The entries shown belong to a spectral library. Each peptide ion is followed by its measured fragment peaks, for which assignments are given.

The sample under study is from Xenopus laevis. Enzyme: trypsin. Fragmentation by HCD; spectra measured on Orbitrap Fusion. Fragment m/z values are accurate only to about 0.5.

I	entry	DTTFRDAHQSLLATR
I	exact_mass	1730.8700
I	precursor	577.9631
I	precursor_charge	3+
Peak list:
{120.28, 12}
{136.08, 15}
{143.13, 42}
{171.13, 12}
{175.18, 22} y1
{199.13, 31}
{209.10, 15}
{227.29, 12}
{284.21, 21}
{330.20, 14}
{347.08, 45} y3
{356.08, 16}
{385.53, 14}
{386.50, 13}
{458.83, 36}
{460.19, 77} y4
{472.96, 28} b8++
{481.35, 28}
{491.14, 30}
{498.99, 35} y9++
{536.96, 36} b9++
{565.78, 20}
{572.24, 50} p-H2O+++
{573.30, 36} y5
{580.29, 26} b10++
{613.82, 25}
{621.41, 19}
{625.47, 27} y11-H2O++
{656.20, 16}
{660.34, 100} y6
{661.28, 26} y6 isotope
{707.99, 15} y12++
{736.26, 19} b6
{758.59, 24} y13++
{771.33, 24}
{788.33, 68} y7
{789.36, 24} y7 isotope
{807.40, 19} b7
{808.36, 14}
{944.36, 28} b8
Posterior probability: 99%

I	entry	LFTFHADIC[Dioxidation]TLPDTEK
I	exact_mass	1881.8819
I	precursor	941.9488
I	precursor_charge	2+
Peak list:
{129.03, 16} y1-H2O
{136.02, 9}
{147.12, 17} y1
{213.09, 10}
{233.17, 11} a2
{244.26, 11}
{261.14, 12} b2
{276.15, 10} y2
{314.19, 9}
{344.22, 11} b3-H2O
{362.13, 13} b3
{377.19, 24} y3
{443.23, 19}
{571.25, 20} y5-H2O
{572.29, 22} y5-NH3
{589.26, 98} y5
{590.25, 30} y5 isotope
{618.28, 14} a5
{646.25, 23} b5
{717.36, 17} b6
{719.29, 10}
{803.41, 100} y7
{804.38, 40} y7 isotope
{832.33, 28} b7
{833.38, 13} b7 isotope
{872.32, 16}
{873.45, 9}
{900.26, 15}
{909.10, 33}
{909.98, 20}
{945.47, 32} b8
{946.46, 26}
{1014.57, 14}
{1051.37, 10} y9
{1080.49, 23} b9
{1081.46, 24}
{1082.34, 12}
{1171.43, 16}
{1211.84, 9}
{1229.41, 10}
Posterior probability: 90%

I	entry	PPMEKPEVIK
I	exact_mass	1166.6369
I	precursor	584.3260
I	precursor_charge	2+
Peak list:
{129.14, 33} y1-H2O
{130.10, 16}
{136.09, 5}
{147.05, 28} y1
{195.06, 5} b2
{201.11, 9}
{227.29, 5}
{229.19, 8}
{260.16, 16} y2
{326.18, 7} b3
{358.18, 5}
{359.30, 6} y3
{391.33, 5}
{440.85, 25}
{447.25, 10}
{448.58, 10}
{454.62, 12} b8++
{455.28, 13} b4
{497.46, 36}
{511.28, 8} b9++
{515.16, 8}
{535.99, 100} y9++
{617.86, 7}
{648.20, 5}
{713.35, 8} y6
{714.44, 6}
{809.29, 4} b7
{811.30, 6}
{842.50, 10} y7
{843.46, 8}
{908.45, 16} b8
{909.50, 7} b8 isotope
{924.40, 8}
{925.41, 7}
{973.39, 11} y8
{974.47, 7} y8 isotope
{1021.42, 12} b9
{1022.53, 10}
{1070.55, 24} y9
{1071.54, 18} y9 isotope
Posterior probability: 99%